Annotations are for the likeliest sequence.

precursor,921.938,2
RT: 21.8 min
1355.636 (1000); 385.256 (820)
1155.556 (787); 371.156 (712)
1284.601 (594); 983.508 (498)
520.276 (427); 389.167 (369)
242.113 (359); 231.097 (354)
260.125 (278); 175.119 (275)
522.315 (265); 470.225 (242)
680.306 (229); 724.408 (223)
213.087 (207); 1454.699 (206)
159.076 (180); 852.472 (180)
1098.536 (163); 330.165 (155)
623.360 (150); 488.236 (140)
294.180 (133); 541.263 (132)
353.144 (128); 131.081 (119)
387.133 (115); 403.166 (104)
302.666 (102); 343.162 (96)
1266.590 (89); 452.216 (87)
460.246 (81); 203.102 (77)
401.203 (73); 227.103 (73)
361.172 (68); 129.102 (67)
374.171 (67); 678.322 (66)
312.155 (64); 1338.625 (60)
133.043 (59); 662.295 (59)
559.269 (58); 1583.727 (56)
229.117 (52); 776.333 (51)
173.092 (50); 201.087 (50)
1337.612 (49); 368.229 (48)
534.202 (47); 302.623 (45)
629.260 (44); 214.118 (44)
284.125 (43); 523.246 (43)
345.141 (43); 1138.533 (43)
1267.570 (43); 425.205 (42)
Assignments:
175.12,y1+ +R
385.26,y3+ +PI
522.32,y4+ +H
623.36,y5+ +T
724.41,y6+ +T
852.47,y7+ +Q
983.51,y8+ +M
1098.54,y9+ +D
1155.56,y10+ +G
1284.60,y11+ +E
1355.64,y12+ +A
678.32,y12++
1454.70,y13+ +V
159.08,b2+ +SA
260.13,b3+ +T
389.17,b4+ +E
488.24,b5+ +V
559.27,b6+ +A
368.23,y3-NH3+
1138.53,y10-NH3+
1266.59,y11-H2O+
1267.57,y11-NH3+
242.11,b3-H2O+
371.16,b4-H2O+
470.23,b5-H2O+
541.26,b6-H2O+
131.08,a2+
361.17,a4+
173.09,internal AT
201.09,internal AE
203.10,internal TT
213.09,internal TE-H2O
229.12,internal EV
231.10,internal TE
312.16,internal TEV-H2O
330.17,internal TEV
401.20,internal ATEV
First choice: SATEVAEGDMQTTHPIR
Estimated confidence: 99%
Mods: none; Molecular formula: C75H123N23O29S; Cleavages seen: 14 of 16; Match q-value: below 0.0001; Protein: 14-3-3 protein (EmuJ_001192500, A0A068Y0R4); Species: Echinococcus multilocularis; Stretches of unproven order: S1-A2, P15-I16

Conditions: Biological source: Echinococcus multilocularis. The sample: material: metacestode vesicle tissue; method: nanoLC C18, Q Exactive, data-dependent label-free. The peptides result from digestion with trypsin. Fragment ions were generated by HCD.